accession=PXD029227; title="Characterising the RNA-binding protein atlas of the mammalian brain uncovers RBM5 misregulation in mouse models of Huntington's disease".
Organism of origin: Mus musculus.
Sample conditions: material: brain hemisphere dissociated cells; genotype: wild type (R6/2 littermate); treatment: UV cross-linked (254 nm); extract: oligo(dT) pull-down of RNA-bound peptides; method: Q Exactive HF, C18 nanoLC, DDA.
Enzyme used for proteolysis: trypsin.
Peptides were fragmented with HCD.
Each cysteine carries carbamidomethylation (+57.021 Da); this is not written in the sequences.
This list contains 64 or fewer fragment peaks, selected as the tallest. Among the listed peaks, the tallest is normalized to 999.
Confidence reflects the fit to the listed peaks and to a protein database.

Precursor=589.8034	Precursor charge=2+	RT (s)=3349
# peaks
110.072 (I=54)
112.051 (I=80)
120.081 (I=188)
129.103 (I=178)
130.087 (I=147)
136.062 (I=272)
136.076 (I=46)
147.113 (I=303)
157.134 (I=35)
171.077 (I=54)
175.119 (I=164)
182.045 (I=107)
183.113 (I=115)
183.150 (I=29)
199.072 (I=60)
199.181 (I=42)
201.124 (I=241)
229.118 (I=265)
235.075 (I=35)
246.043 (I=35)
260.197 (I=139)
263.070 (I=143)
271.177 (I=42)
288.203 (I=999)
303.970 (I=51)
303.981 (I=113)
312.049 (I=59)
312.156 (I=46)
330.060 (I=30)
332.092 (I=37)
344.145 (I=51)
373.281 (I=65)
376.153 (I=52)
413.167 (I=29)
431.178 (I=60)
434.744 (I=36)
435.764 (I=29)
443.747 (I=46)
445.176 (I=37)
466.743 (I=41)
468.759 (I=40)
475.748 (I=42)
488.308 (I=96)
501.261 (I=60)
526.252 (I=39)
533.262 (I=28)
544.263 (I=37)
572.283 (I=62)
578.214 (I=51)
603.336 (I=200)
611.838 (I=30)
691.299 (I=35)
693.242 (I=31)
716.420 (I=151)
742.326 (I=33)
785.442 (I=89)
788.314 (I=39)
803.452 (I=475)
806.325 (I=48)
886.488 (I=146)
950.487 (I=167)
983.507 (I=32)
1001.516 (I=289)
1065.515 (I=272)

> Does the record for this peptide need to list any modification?
Yes - oxidation on M3.

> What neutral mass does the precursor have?
That works out to 1177.592 Da: (m/z − 1.00728) × 2.

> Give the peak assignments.
147.11: y1 +K, 260.20: y2 +I, 373.28: y3 +I, 488.31: y4 +D, 603.34: y5 +D, 716.42: y6 +L, 803.45: y7 +S, 950.49: y8 +M[Oxidation], 475.75: y8 2+, 1065.52: y9 +D, 533.26: y9 2+, 229.12: b2 +ID, 376.15: b3 +M[Oxidation], 691.30: b6 +SLD, 806.33: b7 +D, 129.10: y1-H2O, 130.09: y1-NH3, 785.44: y7-H2O, 886.49: y8-CH4SO, 443.75: y8-CH4SO 2+, 466.74: y8-H2O 2+, 1001.52: y9-CH4SO, 501.26: y9-CH4SO 2+, 312.16: b3-CH4SO, 445.18: b4-H2O, 742.33: b7-CH4SO, 788.31: b7-H2O, 201.12: a2, 235.08: internal-M[Oxidation]S, 263.07: internal-DM[Oxidation], 344.15: internal-LDD, 431.18: internal-SLDD

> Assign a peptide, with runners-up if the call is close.
* IDM[Oxidation]SLDDIIK: very strong, 99%

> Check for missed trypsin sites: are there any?
No.

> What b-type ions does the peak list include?
b2, b3, b6 and b7.

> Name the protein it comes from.
UAP56-interacting factor (Fyttd1, Q91Z49), residues 30 to 39.

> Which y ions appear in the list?
y1, y2, y3, y4, y5, y6, y7, y8 and y9.